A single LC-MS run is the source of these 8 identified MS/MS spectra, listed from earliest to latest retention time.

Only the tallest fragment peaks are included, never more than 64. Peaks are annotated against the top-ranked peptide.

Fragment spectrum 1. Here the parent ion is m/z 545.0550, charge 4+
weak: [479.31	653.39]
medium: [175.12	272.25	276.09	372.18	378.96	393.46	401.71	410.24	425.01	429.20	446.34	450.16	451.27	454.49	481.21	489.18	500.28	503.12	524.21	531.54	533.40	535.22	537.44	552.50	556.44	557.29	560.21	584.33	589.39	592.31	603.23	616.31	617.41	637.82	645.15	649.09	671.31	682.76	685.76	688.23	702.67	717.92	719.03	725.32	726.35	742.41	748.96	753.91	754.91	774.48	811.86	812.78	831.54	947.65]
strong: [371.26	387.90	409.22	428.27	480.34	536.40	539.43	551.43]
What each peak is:
175.12: y(1) +R
371.26: y(3) +PV
428.27: y(4) +G
556.44: y(5) +Q
671.31: y(6) +D
742.41: y(7) +A
702.67: y(13)(2+)
774.48: b(7)
387.90: b(7)(2+)
409.22: b(11)(3+)
753.91: b(14)(2+) +PLA
603.23: b(17)(3+) +DQG
372.18: y(3) 13C
429.20: y(4) 13C
557.29: y(5) 13C
Possible sequences:
- LHHIGSEPVRVPLADQGPVR	firm

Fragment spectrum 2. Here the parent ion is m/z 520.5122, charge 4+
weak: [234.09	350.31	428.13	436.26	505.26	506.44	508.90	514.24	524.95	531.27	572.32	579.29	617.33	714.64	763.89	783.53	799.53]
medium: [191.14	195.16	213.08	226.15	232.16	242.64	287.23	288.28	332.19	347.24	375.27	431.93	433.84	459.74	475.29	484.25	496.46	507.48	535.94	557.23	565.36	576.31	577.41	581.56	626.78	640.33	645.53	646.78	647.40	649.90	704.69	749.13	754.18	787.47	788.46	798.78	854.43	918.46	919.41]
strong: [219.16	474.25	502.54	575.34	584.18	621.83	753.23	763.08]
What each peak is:
232.16: y(2) +GR
347.24: y(3) +D
484.25: y(4) +H
242.64: y(4)(2+)
640.33: y(6) +GV
854.43: y(8) +TI
496.46: y(9)(2+) +H
524.95: y(10)(2+) +G
581.56: y(11)(2+) +I
704.69: y(13)(2+) +DM
502.54: y(14)(3+) +P
375.27: b(3) +RSM
474.25: b(4) +V
575.34: b(5) +T
288.28: b(5)(2+)
787.47: b(7) +PD
459.74: b(8)(2+) +M
749.13: b(14)(2+)
226.15: b(2)-18
535.94: b(10)-18(2+) or y(15)(3+)
753.23: y(14)(2+) or y(7)
918.46: b(8) or y(17)(2+)
475.29: b(4) 13C
576.31: b(5) 13C
788.46: b(7) 13C
Possible sequences:
- RSMVTPDMIGHTIGVHDGR	firm

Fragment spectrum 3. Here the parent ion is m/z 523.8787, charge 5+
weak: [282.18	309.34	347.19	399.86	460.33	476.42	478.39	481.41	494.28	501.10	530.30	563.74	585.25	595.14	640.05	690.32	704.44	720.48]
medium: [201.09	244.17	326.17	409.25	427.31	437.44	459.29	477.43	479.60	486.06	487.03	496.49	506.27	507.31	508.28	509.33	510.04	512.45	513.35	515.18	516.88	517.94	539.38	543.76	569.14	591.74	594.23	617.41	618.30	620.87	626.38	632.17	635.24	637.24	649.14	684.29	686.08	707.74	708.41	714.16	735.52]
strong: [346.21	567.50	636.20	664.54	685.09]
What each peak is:
346.21: y(3) +AQK
459.29: y(4) +I
530.30: y(5) +A
617.41: y(6) +S
704.44: y(7) +S
409.25: y(8)(2+) +I
326.17: b(3)-18
460.33: y(4) 13C
618.30: y(6) 13C
Possible sequences:
- ELTTVYHEGVPGHHLQISSAIAQK	good

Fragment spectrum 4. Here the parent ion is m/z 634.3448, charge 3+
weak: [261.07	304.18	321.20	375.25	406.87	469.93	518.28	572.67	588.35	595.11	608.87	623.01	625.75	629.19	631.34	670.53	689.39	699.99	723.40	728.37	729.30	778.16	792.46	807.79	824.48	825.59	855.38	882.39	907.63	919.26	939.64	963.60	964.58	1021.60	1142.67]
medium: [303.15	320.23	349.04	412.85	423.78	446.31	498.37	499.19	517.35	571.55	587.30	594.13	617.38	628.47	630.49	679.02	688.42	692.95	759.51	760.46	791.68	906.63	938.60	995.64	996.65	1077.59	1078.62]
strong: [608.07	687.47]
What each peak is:
375.25: y(3) +SLR
446.31: y(4) +A
517.35: y(5) +A
630.49: y(6) +L
687.47: y(7) +G
824.48: y(8) +H
412.85: y(8)(2+)
938.60: y(10) +GG
469.93: y(10)(2+)
995.64: y(11) +G
498.37: y(11)(2+)
1142.67: y(12) +F
791.68: y(17)(2+)
320.23: b(2) +YR
587.30: b(5) +PAV
759.51: b(7) +TA
906.63: b(8) +F
963.60: b(9) +G
1077.59: b(11) +GG
608.07: b(12)(2+) +H
692.95: b(14)(2+) +GL
728.37: b(15)(2+) +A
303.15: b(2)-17
628.47: precursor-18(3+)
518.28: y(5) 13C
588.35: b(5) 13C
631.34: y(6) 13C
760.46: b(7) 13C
907.63: b(8) 13C
939.64: y(10) 13C
964.58: b(9) 13C
996.65: y(11) 13C
1078.62: b(11) 13C
Possible sequences:
- YRPAVTAFGGGHGLAASLR	firm

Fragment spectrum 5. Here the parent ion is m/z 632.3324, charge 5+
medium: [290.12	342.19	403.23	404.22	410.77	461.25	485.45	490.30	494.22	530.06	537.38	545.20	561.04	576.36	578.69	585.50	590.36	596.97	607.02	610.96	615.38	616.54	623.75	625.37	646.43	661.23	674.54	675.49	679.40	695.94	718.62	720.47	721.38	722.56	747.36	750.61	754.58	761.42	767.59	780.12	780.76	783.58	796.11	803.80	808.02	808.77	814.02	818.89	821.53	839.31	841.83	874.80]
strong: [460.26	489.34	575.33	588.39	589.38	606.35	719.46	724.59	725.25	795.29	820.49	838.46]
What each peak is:
290.12: y(2) +DR
403.23: y(3) +I
460.26: y(4) +G
575.33: y(5) +D
646.43: y(6) +A
537.38: b(5)
725.25: b(13)(2+)
795.29: b(22)(3+)
838.46: b(23)(3+) +E
461.25: y(4) 13C
576.36: y(5) 13C
Possible sequences:
- RSHGVVLVVDDDRRPLGLVSPDEADGIDR	good

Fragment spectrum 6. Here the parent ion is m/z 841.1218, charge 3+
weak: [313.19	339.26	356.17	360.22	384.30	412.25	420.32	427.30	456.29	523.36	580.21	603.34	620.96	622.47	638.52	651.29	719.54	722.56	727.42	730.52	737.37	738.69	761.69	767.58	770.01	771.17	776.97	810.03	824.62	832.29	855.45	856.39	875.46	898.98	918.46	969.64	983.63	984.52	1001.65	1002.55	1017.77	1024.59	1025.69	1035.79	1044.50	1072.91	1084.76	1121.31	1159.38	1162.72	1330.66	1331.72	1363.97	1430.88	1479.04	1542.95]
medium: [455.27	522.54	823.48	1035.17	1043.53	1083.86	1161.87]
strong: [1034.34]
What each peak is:
360.22: y(4)
651.29: y(6) +QY
875.46: y(8) +SH
1043.53: y(10) +PA
522.54: y(10)(2+)
580.21: y(11)(2+) +D
1330.66: y(13) +GD
1542.95: y(15) +LV
1034.34: y(21)(2+)
1083.86: y(22)(2+) +V
1161.87: y(24)(2+) +GV
356.17: b(4)
455.27: b(5) +V
722.56: b(8) +PGL
1363.97: b(15)
1479.04: b(16) +D
339.26: b(4)-17
456.29: b(5) 13C
1331.72: y(13) 13C
Possible sequences:
- AKGVVPGLGTVLVGDDPASHQYVGGK	firm

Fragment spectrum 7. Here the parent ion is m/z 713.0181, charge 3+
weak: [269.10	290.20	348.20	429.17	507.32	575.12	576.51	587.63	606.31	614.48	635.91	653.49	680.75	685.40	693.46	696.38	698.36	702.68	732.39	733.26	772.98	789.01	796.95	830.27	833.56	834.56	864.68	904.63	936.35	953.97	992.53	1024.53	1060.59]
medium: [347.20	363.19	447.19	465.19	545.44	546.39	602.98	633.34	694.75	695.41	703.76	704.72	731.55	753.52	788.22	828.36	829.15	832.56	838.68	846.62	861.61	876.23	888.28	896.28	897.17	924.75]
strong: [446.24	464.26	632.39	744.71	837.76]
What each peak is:
290.20: y(2) +DR
347.20: y(3) +G
446.24: y(4) +V
545.44: y(5) +V
731.55: y(7) +VS
832.56: y(8) +T
575.12: y(12)(2+)
837.76: y(17)(2+)
888.28: y(18)(2+) +T
363.19: b(4)
464.26: b(5) +T
861.61: b(9)
1060.59: b(11) +QA
653.49: b(14)(2+) +GGM
703.76: b(15)(2+) +T
796.95: b(17)(2+) +VS
846.62: b(18)(2+) +V
896.28: b(19)(2+) +V
924.75: b(20)(2+) +G
429.17: y(4)-17
632.39: y(6) or b(7)
744.71: b(16)-18(2+) or y(15)-18(2+)
753.52: b(16)(2+) or y(15)(2+)
447.19: y(4) 13C
465.19: b(5) 13C
546.39: y(5) 13C
732.39: y(7) 13C
833.56: y(8) 13C
Possible sequences:
- GSAFTPATQQAGGMTVSVVGDR	firm

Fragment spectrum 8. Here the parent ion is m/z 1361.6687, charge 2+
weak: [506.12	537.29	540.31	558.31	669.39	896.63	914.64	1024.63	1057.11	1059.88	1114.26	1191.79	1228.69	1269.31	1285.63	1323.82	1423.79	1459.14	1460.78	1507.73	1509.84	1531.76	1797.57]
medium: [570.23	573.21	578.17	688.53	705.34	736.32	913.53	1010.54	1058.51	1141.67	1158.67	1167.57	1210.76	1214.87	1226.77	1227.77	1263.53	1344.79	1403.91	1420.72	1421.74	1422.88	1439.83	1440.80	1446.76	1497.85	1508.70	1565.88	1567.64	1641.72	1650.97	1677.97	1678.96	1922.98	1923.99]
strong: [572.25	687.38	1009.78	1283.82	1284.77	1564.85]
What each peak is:
572.25: y(4)
687.38: y(5) +D
913.53: y(7) +LL
1226.77: y(10) +PSE
1283.82: y(11) +G
1420.72: y(12) +H
1507.73: y(13) +S
1564.85: y(14) +G
1677.97: y(15) +L
1009.78: y(18)(2+) +PGW
705.34: b(8)
1158.67: b(12)
1439.83: b(15) +GSH
1922.98: b(20)
669.39: y(5)-18
1024.63: y(8)-18
896.63: y(7)-17 or b(19)-18(2+)
573.21: y(4) 13C
688.53: y(5) 13C
914.64: y(7) 13C
1227.77: y(10) 13C
1284.77: y(11) 13C
1421.74: y(12) 13C
1565.88: y(14) 13C
1678.96: y(15) 13C
1923.99: b(20) 13C
Possible sequences:
- VGFSGGTVPGWLGSHGPSELLDYAYR	good

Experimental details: Origin (species): Cutibacterium granulosum DSM 20700. Digestion was done with trypsin. Peptides were fragmented with CID and the spectra were recorded on Orbitrap Fusion Lumos. Fragments were measured at unit resolution, so match them within 0.5 m/z.